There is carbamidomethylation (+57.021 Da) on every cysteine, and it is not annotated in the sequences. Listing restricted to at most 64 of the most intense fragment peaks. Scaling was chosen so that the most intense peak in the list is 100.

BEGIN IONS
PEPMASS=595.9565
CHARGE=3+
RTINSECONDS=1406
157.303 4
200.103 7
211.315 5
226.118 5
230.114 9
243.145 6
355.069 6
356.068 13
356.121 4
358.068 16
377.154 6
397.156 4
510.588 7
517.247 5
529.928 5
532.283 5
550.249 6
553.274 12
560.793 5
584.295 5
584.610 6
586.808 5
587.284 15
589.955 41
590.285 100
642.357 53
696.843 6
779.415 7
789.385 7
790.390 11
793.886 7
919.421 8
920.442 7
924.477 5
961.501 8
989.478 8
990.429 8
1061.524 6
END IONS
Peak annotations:
642.357 → y5
779.415 → y6 +H
696.843 → y11(2+)
510.588 → y12(3+) +H
793.886 → y13(2+) +G
553.274 → y14(3+) +A
200.103 → b2 +QA
377.154 → b4-NH3
990.429 → b9-NH3
589.955 → precursor-H2O(3+)
590.285 → precursor-NH3(3+)
Peptide candidates:
1) QAGHEEVQQHPEQLR (0.90)
Mods: none | Elemental formula: C74H116N26O26 | Theoretical neutral mass: 1784.8554 Da | Share of listed intensity explained: 57% | Bonds covered: 6 of 14 | Species: Cricetulus griseus | Measured neutral mass: 1784.848 Da | Order taken from the database: E5-Q9, P11-R15

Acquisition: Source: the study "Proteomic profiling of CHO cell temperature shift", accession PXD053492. Organism(s): Cricetulus griseus. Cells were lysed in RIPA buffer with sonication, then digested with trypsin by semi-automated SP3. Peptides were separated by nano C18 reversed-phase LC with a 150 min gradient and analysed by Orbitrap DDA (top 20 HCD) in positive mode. Sample details: strain: CHO-K1 (monoclonal antibody producing); material: cells; medium: SFM-II; treatment: 37 °C (no shift). The sample was digested using trypsin. The instrument in this experiment was Orbitrap Eclipse; ions were fragmented by HCD.